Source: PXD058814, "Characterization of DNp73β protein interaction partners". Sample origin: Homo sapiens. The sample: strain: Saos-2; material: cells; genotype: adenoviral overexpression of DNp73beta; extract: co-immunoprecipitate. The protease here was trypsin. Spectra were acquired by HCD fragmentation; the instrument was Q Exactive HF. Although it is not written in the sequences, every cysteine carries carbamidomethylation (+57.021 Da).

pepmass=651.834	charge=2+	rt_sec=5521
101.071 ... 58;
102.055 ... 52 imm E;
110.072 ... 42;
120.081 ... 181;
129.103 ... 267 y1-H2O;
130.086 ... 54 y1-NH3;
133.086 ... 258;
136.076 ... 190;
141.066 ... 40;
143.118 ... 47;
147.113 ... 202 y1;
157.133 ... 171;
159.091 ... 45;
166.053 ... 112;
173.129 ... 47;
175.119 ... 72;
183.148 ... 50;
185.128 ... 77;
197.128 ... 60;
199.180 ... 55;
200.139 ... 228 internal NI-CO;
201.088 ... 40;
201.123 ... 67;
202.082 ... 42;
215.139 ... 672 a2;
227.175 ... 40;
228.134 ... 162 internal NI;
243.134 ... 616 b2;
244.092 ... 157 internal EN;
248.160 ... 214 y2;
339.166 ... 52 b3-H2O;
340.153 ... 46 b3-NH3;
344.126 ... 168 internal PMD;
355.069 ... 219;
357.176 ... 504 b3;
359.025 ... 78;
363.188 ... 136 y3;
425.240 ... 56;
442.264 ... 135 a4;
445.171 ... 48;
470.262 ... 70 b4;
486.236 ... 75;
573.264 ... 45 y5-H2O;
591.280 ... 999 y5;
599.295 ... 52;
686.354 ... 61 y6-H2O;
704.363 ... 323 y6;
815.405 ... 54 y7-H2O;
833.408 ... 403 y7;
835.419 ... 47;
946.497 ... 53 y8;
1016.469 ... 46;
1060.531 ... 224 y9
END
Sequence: IENIELPMDTK, 0.99
Mods: none | Organism: Homo sapiens